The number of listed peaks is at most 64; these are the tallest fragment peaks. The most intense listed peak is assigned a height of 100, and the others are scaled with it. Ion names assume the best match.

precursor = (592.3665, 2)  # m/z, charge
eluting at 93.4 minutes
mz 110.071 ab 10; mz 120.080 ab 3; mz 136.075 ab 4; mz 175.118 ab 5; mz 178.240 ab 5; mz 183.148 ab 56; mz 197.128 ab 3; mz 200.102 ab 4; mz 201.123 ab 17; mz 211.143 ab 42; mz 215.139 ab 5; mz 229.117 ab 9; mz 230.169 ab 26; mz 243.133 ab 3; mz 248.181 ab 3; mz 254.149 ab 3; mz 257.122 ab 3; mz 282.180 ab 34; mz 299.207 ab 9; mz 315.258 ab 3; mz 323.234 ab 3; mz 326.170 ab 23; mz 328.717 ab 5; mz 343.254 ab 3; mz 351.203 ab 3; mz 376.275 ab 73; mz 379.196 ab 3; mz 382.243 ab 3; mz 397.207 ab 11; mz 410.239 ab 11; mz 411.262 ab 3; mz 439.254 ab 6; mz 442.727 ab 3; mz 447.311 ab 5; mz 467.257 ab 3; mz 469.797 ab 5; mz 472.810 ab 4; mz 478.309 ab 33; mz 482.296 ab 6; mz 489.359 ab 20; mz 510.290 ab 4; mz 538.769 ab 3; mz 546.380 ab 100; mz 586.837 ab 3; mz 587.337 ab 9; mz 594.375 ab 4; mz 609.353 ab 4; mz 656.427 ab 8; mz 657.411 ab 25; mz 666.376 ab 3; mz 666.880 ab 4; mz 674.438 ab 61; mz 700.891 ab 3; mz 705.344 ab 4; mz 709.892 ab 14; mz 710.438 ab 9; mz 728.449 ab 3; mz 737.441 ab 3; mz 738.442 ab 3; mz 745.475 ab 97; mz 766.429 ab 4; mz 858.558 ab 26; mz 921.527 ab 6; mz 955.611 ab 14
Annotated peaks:
internal LP-CO	183.148
internal AQ	200.102
a2	201.123
internal LP	211.143
b2	229.117
tag ion	230.169
internal AQG	257.122
internal PLA	282.180
b3	326.170
y1	376.275
internal PLAQ	410.239
a4	411.262
b4	439.254
internal PLAQG	467.257
y7-NH3++	469.797
y7++	478.309
a5	482.296
y2	489.359
b5	510.290
y3	546.380
y4-H2O	656.427
y4-NH3	657.411
y4	674.438
y5-NH3	728.449
y5	745.475
y6	858.558
y7	955.611
Candidate sequences:
1) DLPLAQGIK[TMT6plex], 0.99
Modifications: a TMT 6/10/11-plex tag on K9
Formula: C51[13C]4H95N12[15N]O15
Theoretical neutral mass: 1182.7175 Da
Precursor mass error: +0.8 ppm
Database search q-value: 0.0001

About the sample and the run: The sample was taken from Felis catus. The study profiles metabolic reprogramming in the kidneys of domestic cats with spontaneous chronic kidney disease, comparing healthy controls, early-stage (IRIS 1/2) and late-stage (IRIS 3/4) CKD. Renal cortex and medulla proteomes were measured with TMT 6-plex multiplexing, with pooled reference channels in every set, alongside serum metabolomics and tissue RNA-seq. The peptides result from digestion with trypsin. MS/MS acquired on Orbitrap Fusion Lumos.